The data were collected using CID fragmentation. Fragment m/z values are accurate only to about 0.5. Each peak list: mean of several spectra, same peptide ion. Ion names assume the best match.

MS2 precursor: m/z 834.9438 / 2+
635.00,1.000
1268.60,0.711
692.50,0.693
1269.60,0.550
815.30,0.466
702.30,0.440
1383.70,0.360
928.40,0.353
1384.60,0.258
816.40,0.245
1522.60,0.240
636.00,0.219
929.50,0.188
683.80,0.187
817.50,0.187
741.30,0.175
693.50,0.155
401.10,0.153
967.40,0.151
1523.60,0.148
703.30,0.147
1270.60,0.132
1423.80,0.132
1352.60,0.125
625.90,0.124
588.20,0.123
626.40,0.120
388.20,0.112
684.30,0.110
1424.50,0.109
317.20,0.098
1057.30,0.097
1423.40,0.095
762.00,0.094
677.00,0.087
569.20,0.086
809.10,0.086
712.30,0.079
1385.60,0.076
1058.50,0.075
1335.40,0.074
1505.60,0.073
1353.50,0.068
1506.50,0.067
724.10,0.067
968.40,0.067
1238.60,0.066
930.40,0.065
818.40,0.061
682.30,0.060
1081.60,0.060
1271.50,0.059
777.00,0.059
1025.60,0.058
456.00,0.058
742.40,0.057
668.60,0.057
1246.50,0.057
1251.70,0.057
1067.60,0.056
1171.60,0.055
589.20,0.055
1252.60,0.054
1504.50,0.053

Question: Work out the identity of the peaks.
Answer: [(317.20, "y3 +AVK"), (388.20, "y4 +A"), (588.20, "y6 +SL"), (702.30, "y7 +N"), (815.30, "y8 +L"), (928.40, "y9 +L"), (1171.60, "y11 +NE"), (1268.60, "y12 +P"), (635.00, "y12²⁺"), (1383.70, "y13 +D"), (692.50, "y13²⁺"), (401.10, "b4"), (741.30, "b7 +PNE"), (967.40, "b9 +LL"), (1081.60, "b10 +N"), (1352.60, "b13 +SLA"), (1423.80, "b14 +A"), (1522.60, "b15 +V"), (684.30, "y7-H2O"), (1251.70, "y12-NH3"), (625.90, "y12-H2O²⁺"), (724.10, "b7-NH3"), (1504.50, "b15-H2O"), (1505.60, "b15-NH3"), (589.20, "y6 13C"), (703.30, "y7 13C"), (742.40, "b7 13C"), (816.40, "y8 13C"), (929.50, "y9 13C"), (968.40, "b9 13C"), (1252.60, "y12-NH3 13C"), (1269.60, "y12 13C"), (1353.50, "b13 13C"), (1384.60, "y13 13C"), (1506.50, "b15-NH3 13C"), (1523.60, "b15 13C")]

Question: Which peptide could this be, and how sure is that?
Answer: DGIDPNELLNSLAAVK, very strong